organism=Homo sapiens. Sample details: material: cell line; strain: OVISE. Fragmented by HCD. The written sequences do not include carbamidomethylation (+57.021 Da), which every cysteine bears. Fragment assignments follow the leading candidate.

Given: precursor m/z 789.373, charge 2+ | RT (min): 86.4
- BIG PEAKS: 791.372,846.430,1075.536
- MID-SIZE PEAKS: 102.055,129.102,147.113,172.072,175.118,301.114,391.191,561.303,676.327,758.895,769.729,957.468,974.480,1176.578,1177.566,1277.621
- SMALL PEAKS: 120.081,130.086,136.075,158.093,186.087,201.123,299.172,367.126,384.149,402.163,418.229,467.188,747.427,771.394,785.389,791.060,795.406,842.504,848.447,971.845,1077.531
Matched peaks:
y1 +R 175.118
y3 +SE 391.191
y5 +GL 561.303
y6 +D 676.327
y8 +GL 846.430
y9 +Q 974.480
y10 +T 1075.536
y11 +T 1176.578
y12 +T 1277.621
b2 +NG 172.072
b3 +E 301.114
b4 +T 402.163
y1-NH3 158.093
y7-H2O 771.394
y9-NH3 957.468
b4-H2O 384.149
internal-QG 186.087
internal-LS 201.123
internal-QGL 299.172
imm(E) 102.055
Proposed sequence: NGETTTQGLDGLSER
Reliability: firm, 99%
PTMs: none
Theoretical neutral mass: 1576.7329 Da
Protein's organism: Homo sapiens
Residues whose order the peaks leave open: N1-G2, G8-L9, G11-L12, S13-E14